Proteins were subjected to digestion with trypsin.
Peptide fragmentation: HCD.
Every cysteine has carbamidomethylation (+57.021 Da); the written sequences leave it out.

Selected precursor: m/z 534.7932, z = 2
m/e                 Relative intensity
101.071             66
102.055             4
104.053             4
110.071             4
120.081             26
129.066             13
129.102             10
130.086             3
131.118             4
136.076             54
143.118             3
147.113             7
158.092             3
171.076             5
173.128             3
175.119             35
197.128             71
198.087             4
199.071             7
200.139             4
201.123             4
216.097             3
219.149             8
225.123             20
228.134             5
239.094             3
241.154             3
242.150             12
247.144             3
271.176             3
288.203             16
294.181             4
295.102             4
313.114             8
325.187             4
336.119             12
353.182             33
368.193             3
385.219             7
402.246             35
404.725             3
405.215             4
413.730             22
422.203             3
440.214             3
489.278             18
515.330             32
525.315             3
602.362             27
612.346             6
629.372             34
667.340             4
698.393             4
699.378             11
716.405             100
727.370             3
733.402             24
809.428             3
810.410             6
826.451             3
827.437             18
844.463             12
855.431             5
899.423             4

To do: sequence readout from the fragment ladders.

Precursor m/z 534.7932, charge 2+, neutral mass 1067.572 Da.

y ions in order from the C-terminus, measured from water plus a proton (19.018):
y1 175.119: +156.101 = R
y2 288.203: +113.084 = L/I
y3 402.246: +114.043 = N
y4 515.330: +113.084 = L/I
y5 629.372: +114.042 = N
y6 716.405: +87.033 = S
y7 844.463: +128.058 = Q
Whole peptide (MH+) minus the last y ion: 224.12 = a gap (residues unknown)

b fragments, read from the N-terminus, starting with one proton (1.007):
b? 225.123: +224.116 = a gap (residues unknown)
b? 353.182: +128.059 = Q
b? 440.214: +87.032 = S
b? 667.340: +227.126 = a gap that could be A + R, or L/I + N, or Q + V
The whole peptide (MH+ - H2O) lies 383.23 above the last b ion, matching a gap (residues unknown)

From these steps alone: <gap 224.116>QSNLNLR. I and L are not distinguished.

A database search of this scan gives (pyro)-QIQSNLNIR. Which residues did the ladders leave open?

The gap of 224.116 is (pyro)-QI, calculated 224.116.
Whole peptide: calculated 1067.572 Da, measured 1067.572.

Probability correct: 0.99
Peak assignments: 101.071 is Imm-Q, 158.092 is y1-NH3, 175.119 is y1, 197.128 is a2, 198.087 is internal-QS-H2O, 200.139 is internal-NL-CO, 216.097 is internal-QS, 225.123 is b2, 228.134 is internal-NL, 242.150 is internal-IQ, 271.176 is y2-NH3, 288.203 is y2, 325.187 is a3, 353.182 is b3, 385.219 is y3-NH3, 402.246 is y3, 413.730 is y7-H2O 2+, 422.203 is b4-H2O, 440.214 is b4, 515.330 is y4, 612.346 is y5-NH3, 629.372 is y5, 667.340 is b6, 698.393 is y6-H2O, 699.378 is y6-NH3, 716.405 is y6, 826.451 is y7-H2O, 827.437 is y7-NH3, 844.463 is y7
Another precursor seems to contribute: DGYMLSLNR, 2+, precursor 534.76. Ions: 336.119 is b3, 489.278 is y4, 602.362 is y5, 733.402 is y6